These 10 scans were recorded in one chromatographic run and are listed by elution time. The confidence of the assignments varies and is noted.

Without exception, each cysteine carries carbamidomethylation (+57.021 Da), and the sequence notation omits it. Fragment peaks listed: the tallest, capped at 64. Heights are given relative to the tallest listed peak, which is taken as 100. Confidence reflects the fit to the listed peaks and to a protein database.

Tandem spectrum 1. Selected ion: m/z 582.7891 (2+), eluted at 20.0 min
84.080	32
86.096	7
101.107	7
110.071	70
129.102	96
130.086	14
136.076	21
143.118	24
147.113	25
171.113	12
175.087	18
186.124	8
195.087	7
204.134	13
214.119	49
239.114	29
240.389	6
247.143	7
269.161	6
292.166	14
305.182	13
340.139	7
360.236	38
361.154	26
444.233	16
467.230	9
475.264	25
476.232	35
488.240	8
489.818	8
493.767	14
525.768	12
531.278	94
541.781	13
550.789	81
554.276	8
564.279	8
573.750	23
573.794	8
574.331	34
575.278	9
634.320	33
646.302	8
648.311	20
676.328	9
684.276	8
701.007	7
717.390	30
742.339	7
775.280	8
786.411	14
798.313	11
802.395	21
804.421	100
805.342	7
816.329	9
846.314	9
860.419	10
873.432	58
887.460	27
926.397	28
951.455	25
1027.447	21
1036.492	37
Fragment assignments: 147.11 -> y(1)+, 360.24 -> y(3)+, 475.26 -> y(4)+, 574.33 -> y(5)+, 717.39 -> y(6)+, 804.42 -> y(7)+, 951.46 -> y(8)+, 476.23 -> y(8)++, 525.77 -> y(9)++, 554.28 -> y(10)++, 214.12 -> b(3)+, 361.15 -> b(4)+, 805.34 -> b(8)+, 129.10 -> y(1)-H2O+, 130.09 -> y(1)-NH3+, 786.41 -> y(7)-H2O+, 887.46 -> y(8)-CH4SO+, 444.23 -> y(8)-CH4SO++, 467.23 -> y(8)-H2O++, 493.77 -> y(9)-CH4SO++, 186.12 -> a(3)+, 550.79 -> precursor-CH4SO++, 84.08 -> immonium K-NH3, 101.11 -> immonium K
Match: GGVM[+15.9949]SE[+14.0157]VDGRK
Probability correct: 0.90
Other contenders: none found
Theoretical neutral mass: 1163.5605 Da
Share of listed intensity explained: 50%
Residues the ladder does not order: G9-R10

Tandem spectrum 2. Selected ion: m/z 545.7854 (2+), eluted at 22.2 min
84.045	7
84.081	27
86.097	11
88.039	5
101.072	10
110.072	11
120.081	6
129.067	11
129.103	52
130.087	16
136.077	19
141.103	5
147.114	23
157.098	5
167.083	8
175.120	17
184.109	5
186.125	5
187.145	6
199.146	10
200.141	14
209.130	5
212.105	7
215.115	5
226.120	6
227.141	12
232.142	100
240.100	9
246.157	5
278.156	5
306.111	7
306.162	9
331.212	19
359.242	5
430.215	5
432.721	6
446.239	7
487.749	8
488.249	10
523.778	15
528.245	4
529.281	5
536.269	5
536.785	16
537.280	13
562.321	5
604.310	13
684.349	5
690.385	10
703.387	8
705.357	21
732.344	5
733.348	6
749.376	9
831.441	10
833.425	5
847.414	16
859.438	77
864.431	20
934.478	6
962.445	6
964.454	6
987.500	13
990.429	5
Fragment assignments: 175.12 -> y(1)+, 232.14 -> y(2)+, 331.21 -> y(3)+, 446.24 -> y(4)+, 604.31 -> y(6)+, 705.36 -> y(7)+, 200.14 -> b(2)+, 859.44 -> b(8)+, 215.12 -> y(2)-NH3+, 529.28 -> y(5)-H2O+, 831.44 -> a(8)+, 536.79 -> precursor-H2O++, 537.28 -> precursor-NH3++, 88.04 -> immonium D
Match: K[+14.0157]GWTGTDVGR
Probability correct: 0.25
Other contenders: something else - 0.75

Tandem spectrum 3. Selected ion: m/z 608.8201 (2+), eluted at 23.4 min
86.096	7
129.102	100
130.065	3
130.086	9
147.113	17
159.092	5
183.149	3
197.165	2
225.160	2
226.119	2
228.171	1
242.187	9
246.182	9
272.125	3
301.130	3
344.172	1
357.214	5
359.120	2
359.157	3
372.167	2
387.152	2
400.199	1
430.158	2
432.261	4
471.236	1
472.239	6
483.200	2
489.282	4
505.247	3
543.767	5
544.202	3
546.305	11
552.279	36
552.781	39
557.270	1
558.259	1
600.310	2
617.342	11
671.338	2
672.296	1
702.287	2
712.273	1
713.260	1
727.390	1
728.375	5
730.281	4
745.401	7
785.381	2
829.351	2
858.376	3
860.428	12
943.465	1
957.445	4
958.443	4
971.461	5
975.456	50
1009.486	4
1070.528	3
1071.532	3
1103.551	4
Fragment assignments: 147.11 -> y(1)+, 246.18 -> y(2)+, 432.26 -> y(3)+, 489.28 -> y(4)+, 546.31 -> y(5)+, 617.34 -> y(6)+, 745.40 -> y(7)+, 860.43 -> y(8)+, 975.46 -> y(9)+, 1103.55 -> y(10)+, 552.28 -> y(10)++, 242.19 -> b(2)+, 357.21 -> b(3)+, 472.24 -> b(4)+, 671.34 -> b(6)+, 785.38 -> b(8)+, 971.46 -> b(9)+, 1070.53 -> b(10)+, 129.10 -> y(1)-H2O+, 130.09 -> y(1)-NH3+, 228.17 -> y(2)-H2O+, 728.38 -> y(7)-NH3+, 957.45 -> y(9)-H2O+, 543.77 -> y(10)-NH3++, 225.16 -> b(2)-NH3+, 943.47 -> a(9)+, 301.13 -> int GGW, 359.12 -> int DDQ, 359.16 -> int KDD, 372.17 -> int AGGW, 400.20 -> int GGWV, 430.16 -> int DDQA, 86.10 -> immonium L/I, 159.09 -> immonium W, 552.78 -> y(10)++ iso1, 958.44 -> y(9)-H2O+ iso1, 1071.53 -> b(10)+ iso1
Match: IKDDQAGGWVK
Probability correct: 0.99
Other contenders: none found
Theoretical neutral mass: 1215.6248 Da
Share of listed intensity explained: 89%
Residues the ladder does not order: none

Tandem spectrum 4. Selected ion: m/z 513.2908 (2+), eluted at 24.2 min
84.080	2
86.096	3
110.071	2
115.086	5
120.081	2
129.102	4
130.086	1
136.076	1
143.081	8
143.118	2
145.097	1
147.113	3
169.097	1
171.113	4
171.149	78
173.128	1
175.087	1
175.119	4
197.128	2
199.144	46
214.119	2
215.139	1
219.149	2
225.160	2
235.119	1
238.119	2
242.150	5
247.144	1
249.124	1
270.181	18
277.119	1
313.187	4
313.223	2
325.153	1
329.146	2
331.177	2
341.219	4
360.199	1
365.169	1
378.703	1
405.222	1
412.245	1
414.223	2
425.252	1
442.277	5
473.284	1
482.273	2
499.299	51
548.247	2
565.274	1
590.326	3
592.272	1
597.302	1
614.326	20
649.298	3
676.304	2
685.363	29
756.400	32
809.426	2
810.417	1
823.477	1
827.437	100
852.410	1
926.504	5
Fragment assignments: 175.12 -> y(1)+, 442.28 -> y(4)+, 499.30 -> y(5)+, 614.33 -> y(6)+, 685.36 -> y(7)+, 756.40 -> y(8)+, 378.70 -> y(8)++, 827.44 -> y(9)+, 414.22 -> y(9)++, 926.50 -> y(10)+, 199.14 -> b(2)+, 270.18 -> b(3)+, 341.22 -> b(4)+, 425.25 -> y(4)-NH3+, 482.27 -> y(5)-NH3+, 597.30 -> y(6)-NH3+, 809.43 -> y(9)-H2O+, 810.42 -> y(9)-NH3+, 405.22 -> y(9)-H2O++, 171.15 -> a(2)+, 313.22 -> a(4)+, 115.09 -> int AA-CO, 143.08 -> int AA, 143.12 -> int VA-CO, 171.11 -> int VA, 214.12 -> int AAA, 242.15 -> int VAA, 313.19 -> int VAAA, 329.15 -> int AAAD, 86.10 -> immonium L/I
Match: VVAAADGPGIR
Probability correct: 0.99
Other contenders: none found
Theoretical neutral mass: 1024.5665 Da
Share of listed intensity explained: 89%
Residues the ladder does not order: P8-I10

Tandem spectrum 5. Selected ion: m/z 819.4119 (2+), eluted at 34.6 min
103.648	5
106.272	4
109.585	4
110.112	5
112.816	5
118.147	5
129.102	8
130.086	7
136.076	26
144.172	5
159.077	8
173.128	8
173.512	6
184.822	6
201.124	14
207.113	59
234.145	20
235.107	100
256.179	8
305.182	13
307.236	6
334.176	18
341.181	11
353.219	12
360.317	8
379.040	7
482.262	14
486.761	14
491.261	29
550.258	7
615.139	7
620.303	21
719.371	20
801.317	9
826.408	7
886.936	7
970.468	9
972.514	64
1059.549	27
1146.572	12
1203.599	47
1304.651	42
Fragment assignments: 234.15 -> y(2)+, 305.18 -> y(3)+, 491.26 -> y(4)+, 620.30 -> y(5)+, 719.37 -> y(6)+, 972.51 -> y(8)+, 486.76 -> y(8)++, 1059.55 -> y(9)+, 1146.57 -> y(10)+, 1203.60 -> y(11)+, 1304.65 -> y(12)+, 235.11 -> b(2)+, 334.18 -> b(3)+, 129.10 -> y(1)-H2O+, 130.09 -> y(1)-NH3+, 207.11 -> a(2)+, 159.08 -> int TG, 173.13 -> int VT-CO, 201.12 -> int VT, 341.18 -> int SPK[+27.9949], 353.22 -> int PK[+27.9949]V, 482.26 -> int PK[+27.9949]VE, 136.08 -> immonium Y
Match: YAVTGSSPK[+27.9949]VEWASK
Probability correct: 0.90
Other contenders: none found
Theoretical neutral mass: 1636.8097 Da
Share of listed intensity explained: 83%
Residues the ladder does not order: Y1-A2, P8-K9, S14-K15

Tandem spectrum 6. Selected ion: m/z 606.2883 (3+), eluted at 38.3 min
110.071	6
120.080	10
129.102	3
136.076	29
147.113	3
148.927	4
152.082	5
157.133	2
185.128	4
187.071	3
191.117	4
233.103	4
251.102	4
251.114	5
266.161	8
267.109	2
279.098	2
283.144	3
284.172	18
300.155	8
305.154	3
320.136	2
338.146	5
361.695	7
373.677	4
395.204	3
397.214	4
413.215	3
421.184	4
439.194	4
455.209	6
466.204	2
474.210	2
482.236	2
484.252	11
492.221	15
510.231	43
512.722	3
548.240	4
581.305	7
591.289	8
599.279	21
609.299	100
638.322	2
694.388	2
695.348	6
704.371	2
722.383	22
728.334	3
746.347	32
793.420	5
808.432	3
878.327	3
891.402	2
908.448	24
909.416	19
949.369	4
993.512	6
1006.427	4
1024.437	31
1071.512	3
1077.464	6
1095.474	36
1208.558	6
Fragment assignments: 147.11 -> y(1)+, 284.17 -> y(2)+, 413.22 -> y(3)+, 484.25 -> y(4)+, 599.28 -> y(5)+, 746.35 -> y(6)+, 373.68 -> y(6)++, 909.42 -> y(7)+, 455.21 -> y(7)++, 1024.44 -> y(8)+, 512.72 -> y(8)++, 1095.47 -> y(9)+, 548.24 -> y(9)++, 1208.56 -> y(10)+, 251.11 -> b(2)+, 338.15 -> b(3)+, 439.19 -> b(4)+, 510.23 -> b(5)+, 609.30 -> b(6)+, 305.15 -> b(6)++, 722.38 -> b(7)+, 361.70 -> b(7)++, 793.42 -> b(8)+, 397.21 -> b(8)++, 908.45 -> b(9)+, 1071.51 -> b(10)+, 129.10 -> y(1)-H2O+, 266.16 -> y(2)-H2O+, 395.20 -> y(3)-H2O+, 728.33 -> y(6)-H2O+, 891.40 -> y(7)-H2O+, 1006.43 -> y(8)-H2O+, 1077.46 -> y(9)-H2O+, 233.10 -> b(2)-H2O+, 320.14 -> b(3)-H2O+, 421.18 -> b(4)-H2O+, 492.22 -> b(5)-H2O+, 591.29 -> b(6)-H2O+, 704.37 -> b(7)-H2O+, 152.08 -> a(1)+, 482.24 -> a(5)+, 581.31 -> a(6)+, 694.39 -> a(7)+, 157.13 -> int IA-CO, 185.13 -> int IA, 187.07 -> int AD, 251.10 -> int DY-CO, 267.11 -> int EH, 279.10 -> int DY, 300.16 -> int IAD, 110.07 -> immonium H, 120.08 -> immonium F, 136.08 -> immonium Y
Match: [+42.0106]-HASTAVIADYFDAEHK
Probability correct: 0.85
Other contenders: something else - 0.15
Theoretical neutral mass: 1815.8428 Da
Share of listed intensity explained: 94%
Residues the ladder does not order: H1-A2

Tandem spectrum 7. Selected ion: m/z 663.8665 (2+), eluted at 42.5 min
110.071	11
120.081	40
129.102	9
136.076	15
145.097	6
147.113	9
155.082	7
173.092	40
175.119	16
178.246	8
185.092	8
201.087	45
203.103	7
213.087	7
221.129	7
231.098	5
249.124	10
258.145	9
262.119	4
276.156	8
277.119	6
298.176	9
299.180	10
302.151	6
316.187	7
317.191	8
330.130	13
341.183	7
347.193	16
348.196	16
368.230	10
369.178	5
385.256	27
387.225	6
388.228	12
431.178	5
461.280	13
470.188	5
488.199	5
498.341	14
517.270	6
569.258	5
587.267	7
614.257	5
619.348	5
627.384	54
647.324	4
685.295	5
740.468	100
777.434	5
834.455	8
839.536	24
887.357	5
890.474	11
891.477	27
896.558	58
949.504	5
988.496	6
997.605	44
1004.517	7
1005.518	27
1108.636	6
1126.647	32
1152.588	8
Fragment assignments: -
Match: none found

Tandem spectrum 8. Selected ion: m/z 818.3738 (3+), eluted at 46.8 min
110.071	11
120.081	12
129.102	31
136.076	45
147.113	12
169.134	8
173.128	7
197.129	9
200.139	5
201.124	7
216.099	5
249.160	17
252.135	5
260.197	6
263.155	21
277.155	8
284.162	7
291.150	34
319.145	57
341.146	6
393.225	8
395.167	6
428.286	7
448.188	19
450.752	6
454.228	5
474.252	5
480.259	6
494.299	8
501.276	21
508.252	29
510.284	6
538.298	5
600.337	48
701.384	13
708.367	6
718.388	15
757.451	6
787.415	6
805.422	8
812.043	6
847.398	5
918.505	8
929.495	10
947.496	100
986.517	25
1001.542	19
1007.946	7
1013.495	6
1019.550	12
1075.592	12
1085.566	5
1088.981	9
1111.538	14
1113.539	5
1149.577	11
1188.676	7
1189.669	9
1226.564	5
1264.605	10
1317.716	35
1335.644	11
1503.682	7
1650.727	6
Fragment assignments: 147.11 -> y(1)+, 1111.54 -> y(9)+, 1503.68 -> y(12)+, 1650.73 -> y(13)+, 277.16 -> b(2)+, 1226.56 -> b(9)+, 129.10 -> y(1)-H2O+, 249.16 -> a(2)+, 812.04 -> precursor-H2O+++, 120.08 -> immonium F, 136.08 -> immonium Y
Match: IYYNFTFNYDGSCYMLRPK as its M+1 isotope
Probability correct: 0.55
Other contenders: IYYN[+0.9840]FTFNYDGSCYMLRPK - 0.20; something else - 0.25
Deamidation and a 13C precursor both add about 1 Da.

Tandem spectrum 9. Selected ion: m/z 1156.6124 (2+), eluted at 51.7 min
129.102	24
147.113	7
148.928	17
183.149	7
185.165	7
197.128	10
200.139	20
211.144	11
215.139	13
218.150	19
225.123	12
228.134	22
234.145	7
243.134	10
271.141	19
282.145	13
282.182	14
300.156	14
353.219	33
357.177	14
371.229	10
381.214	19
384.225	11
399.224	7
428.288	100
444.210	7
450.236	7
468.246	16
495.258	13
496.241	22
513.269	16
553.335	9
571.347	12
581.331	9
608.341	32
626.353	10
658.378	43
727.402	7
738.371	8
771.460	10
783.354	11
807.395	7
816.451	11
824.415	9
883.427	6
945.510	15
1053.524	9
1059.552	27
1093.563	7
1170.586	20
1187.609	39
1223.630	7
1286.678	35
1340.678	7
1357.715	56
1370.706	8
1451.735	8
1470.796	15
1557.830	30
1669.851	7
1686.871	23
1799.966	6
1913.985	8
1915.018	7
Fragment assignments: -
Match: no peptide assigned

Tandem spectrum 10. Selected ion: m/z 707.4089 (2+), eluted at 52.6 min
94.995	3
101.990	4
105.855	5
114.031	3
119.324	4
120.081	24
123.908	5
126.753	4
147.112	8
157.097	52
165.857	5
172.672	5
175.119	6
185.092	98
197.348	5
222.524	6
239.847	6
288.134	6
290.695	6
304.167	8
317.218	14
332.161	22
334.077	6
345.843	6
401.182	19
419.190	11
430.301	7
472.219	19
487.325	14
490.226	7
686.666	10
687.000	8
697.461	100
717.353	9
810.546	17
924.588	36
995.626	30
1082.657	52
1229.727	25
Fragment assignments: 147.11 -> y(1)+, 317.22 -> y(3)+, 430.30 -> y(4)+, 487.33 -> y(5)+, 697.46 -> y(7)+, 810.55 -> y(8)+, 924.59 -> y(9)+, 995.63 -> y(10)+, 1082.66 -> y(11)+, 1229.73 -> y(12)+, 185.09 -> b(2)+, 332.16 -> b(3)+, 419.19 -> b(4)+, 490.23 -> b(5)+, 717.35 -> b(7)+, 401.18 -> b(4)-H2O+, 472.22 -> b(5)-H2O+, 157.10 -> a(2)+, 304.17 -> a(3)+, 120.08 -> immonium F
Match: [+26.0157]-SAFSANLPIGLGIK
Probability correct: 0.80
Other contenders: something else - 0.20

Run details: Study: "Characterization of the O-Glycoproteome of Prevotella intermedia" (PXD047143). The biological source of the sample is Prevotella intermedia ATCC 25611 = DSM 20706. The sample: strain: ATCC 25611. Digestion was done with trypsin. The peptides were measured on Orbitrap Fusion Lumos.